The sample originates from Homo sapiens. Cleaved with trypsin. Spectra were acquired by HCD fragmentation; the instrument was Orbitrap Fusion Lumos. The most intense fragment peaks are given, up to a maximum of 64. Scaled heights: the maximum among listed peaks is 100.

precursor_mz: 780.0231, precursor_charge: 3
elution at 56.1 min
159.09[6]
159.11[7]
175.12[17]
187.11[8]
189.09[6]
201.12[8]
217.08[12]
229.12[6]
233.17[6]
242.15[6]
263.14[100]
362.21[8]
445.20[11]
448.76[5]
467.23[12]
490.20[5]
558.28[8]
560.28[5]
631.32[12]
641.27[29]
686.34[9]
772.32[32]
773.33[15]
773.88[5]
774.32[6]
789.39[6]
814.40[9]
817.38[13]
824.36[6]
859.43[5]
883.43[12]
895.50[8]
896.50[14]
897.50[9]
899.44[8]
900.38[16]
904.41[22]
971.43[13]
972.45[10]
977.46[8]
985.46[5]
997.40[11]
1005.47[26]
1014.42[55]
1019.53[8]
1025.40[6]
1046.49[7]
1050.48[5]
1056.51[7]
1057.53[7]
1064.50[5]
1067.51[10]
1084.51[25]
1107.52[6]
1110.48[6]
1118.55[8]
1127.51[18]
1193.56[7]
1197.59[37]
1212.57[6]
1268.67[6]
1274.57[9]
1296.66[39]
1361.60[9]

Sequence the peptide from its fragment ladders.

From precursor m/z 780.0231 and charge 3+, the neutral mass comes to 2337.047 Da.

y ladder as read from the C-terminus, with water plus a proton (19.018) as the base:
y1 175.12: +156.10 = R
y3 467.23: +292.11 = a mass that would fit E + Y
y(n) 641.27: +174.04 = unidentified residues
y(n) 772.32: +131.05 = M
y(n) 900.38: +128.06 = Q
y(n) 1014.42: +114.04 = N
y(n) 1127.51: +113.09 = L/I
y(n) 1274.57: +147.06 = F
y(n) 1361.60: +87.03 = S
MH+ exceeds the last y ion by 976.45, corresponding to unidentified residues

b series from the N-terminal end, starting value H+ (1.007):
b2 217.08: +216.07 = a mass that would fit D + T, or E + S
b4 445.20: +228.12 = a mass that would fit D + L/I, or E + V
b5 558.28: +113.08 = L/I
b6 686.34: +128.06 = Q
b7 814.40: +128.06 = Q
b8 977.46: +163.06 = Y
b9 1064.50: +87.04 = S

Reading, N- to C-terminus: (216.07 Da)(228.12 Da)LQQYSFLNQM(174.04 Da)(292.11 Da)R (unresolved stretches are given as masses). Mass does not tell L from I, so L stands for either.

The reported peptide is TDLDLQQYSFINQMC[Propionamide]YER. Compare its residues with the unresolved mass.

The gap of 216.07 is TD, calculated 216.075.
The gap of 228.12 is LD, calculated 228.111.
The gap of 174.04 is C[Propionamide], calculated 174.046.
The gap of 292.11 is YE, calculated 292.106.
Its calculated mass is 2337.041 Da, and the precursor gives 2337.047.

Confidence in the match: 90%
Annotated peaks:
- y7+, 1014.42
- y5+, 772.32
- y4+, 641.27
- y8+, 1127.51
- y1+, 175.12
- y6+, 900.38
- y3+, 467.23
- b2+, 217.08
- b4+, 445.20
- y7-NH3+, 997.40
- b7+, 814.40
- y10+, 1361.60
- y9+, 1274.57
- b6+, 686.34
- b8+, 977.46
- b5+, 558.28
- b9-H2O+, 1046.49
- b10-H2O+, 1193.56
- a2+, 189.09
- y8-NH3+, 1110.48
- b9+, 1064.50